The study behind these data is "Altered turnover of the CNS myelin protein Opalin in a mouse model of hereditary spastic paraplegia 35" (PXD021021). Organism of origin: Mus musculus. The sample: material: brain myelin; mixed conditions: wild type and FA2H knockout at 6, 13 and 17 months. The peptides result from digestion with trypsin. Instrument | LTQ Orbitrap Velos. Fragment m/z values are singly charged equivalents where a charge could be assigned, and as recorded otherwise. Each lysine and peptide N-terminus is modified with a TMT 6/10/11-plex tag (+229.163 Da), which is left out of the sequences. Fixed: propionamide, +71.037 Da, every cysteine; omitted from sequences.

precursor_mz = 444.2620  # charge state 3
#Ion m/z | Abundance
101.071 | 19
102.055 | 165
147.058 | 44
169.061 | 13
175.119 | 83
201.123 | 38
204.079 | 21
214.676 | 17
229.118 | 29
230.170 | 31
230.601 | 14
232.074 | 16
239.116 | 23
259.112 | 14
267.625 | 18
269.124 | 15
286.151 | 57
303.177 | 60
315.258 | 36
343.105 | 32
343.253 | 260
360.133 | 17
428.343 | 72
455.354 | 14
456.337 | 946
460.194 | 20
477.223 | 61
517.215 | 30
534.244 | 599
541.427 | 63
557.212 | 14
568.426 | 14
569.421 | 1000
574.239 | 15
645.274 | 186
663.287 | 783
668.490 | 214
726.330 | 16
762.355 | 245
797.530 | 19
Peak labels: 175.119 (y1+ +R), 303.177 (y2+ +Q), 477.223 (y3+ +C), 239.116 (y3++), 534.244 (y4+ +G), 267.625 (y4++), 663.287 (y5+ +E), 762.355 (y6+ +V), 343.253 (b1+ +L), 456.337 (b2+ +I), 569.421 (b3+ +I), 668.490 (b4+ +V), 797.530 (b5+ +E), 286.151 (y2-NH3+), 460.194 (y3-NH3+), 230.601 (y3-NH3++), 517.215 (y4-NH3+), 259.112 (y4-NH3++), 645.274 (y5-H2O+), 315.258 (a1+), 428.343 (a2+), 541.427 (a3+), 201.123 (internal VE-CO), 204.079 (internal GC-CO), 229.118 (internal VE), 232.074 (internal GC), 360.133 (internal GCQ), 101.071 (imm Q), 102.055 (imm E), 230.170 (intact tag)
Peptide call: LIIVEGCQR
Probability: 99%
PTMs: only the fixed ones
Elemental formula: C55[13C]4H104N15[15N]O16S
Monoisotopic mass: 1329.7641 Da
Explained intensity: 96%
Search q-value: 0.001
Measured neutral mass: 1329.764 Da
Order not shown by the fragments: none